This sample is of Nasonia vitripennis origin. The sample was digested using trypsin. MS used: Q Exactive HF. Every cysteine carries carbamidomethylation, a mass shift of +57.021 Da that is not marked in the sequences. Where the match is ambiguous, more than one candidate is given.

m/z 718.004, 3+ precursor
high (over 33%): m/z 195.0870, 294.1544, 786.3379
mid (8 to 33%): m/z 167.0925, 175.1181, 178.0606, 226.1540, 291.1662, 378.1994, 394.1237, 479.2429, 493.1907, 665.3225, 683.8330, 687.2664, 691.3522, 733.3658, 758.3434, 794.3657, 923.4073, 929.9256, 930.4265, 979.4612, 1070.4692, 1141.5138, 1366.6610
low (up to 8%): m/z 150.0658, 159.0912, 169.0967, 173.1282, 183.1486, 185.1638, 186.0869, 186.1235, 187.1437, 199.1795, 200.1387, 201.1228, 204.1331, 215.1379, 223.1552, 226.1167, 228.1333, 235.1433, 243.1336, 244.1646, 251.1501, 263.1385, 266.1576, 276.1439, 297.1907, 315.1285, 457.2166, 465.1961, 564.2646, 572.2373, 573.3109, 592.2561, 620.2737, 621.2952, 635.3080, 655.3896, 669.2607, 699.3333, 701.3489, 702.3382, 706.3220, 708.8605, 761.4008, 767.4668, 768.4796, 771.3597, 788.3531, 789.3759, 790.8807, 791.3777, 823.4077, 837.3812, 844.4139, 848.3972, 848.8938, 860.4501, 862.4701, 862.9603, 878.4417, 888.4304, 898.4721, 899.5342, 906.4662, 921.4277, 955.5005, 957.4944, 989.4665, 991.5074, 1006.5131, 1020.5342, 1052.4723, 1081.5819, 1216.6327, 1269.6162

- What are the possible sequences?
  #1 GHVYDDVPKAFEEWTSSGK - very strong

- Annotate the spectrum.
  159.0912  imm W
167.0925  a2+
186.1235  y2-H2O+
195.0870  b2+
200.1387  KA internal
204.1331  y2+
226.1540  PK internal
235.1433  VY-CO internal
263.1385  VY internal
266.1576  a3+
276.1439  b3-H2O+
291.1662  y3+
294.1544  b3+
297.1907  PKA internal
378.1994  y4+
394.1237  YDD internal
457.2166  b4+
479.2429  y5+
493.1907  VYDD internal
572.2373  b5+
635.3080  y11++
665.3225  y6+
669.2607  b6-H2O+
683.8330  y12++
687.2664  b6+
733.3658  y13++
758.3434  a7+
786.3379  b7+
790.8807  y14++
791.3777  y14++ isotope
794.3657  y7+
837.3812  b14++
848.3972  y15++
848.8938  y15++ isotope
923.4073  y8+
929.9256  y16++
930.4265  y16++ isotope
979.4612  y17++
1052.4723  y9-H2O+
1070.4692  y9+
1141.5138  y10+
1269.6162  y11+
1366.6610  y12+

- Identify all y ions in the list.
  y2, y3, y4, y5, y6, y7, y8, y9, y10, y11, y12, y13, y14, y15, y16 and y17.

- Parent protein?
  Enolase-phosphatase E1 (A0A7M7Q3N3), residues 129 to 147.

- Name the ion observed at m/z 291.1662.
  The peak at m/z 291.1662 is y3+: the last 3 residues (SGK), charge 1+.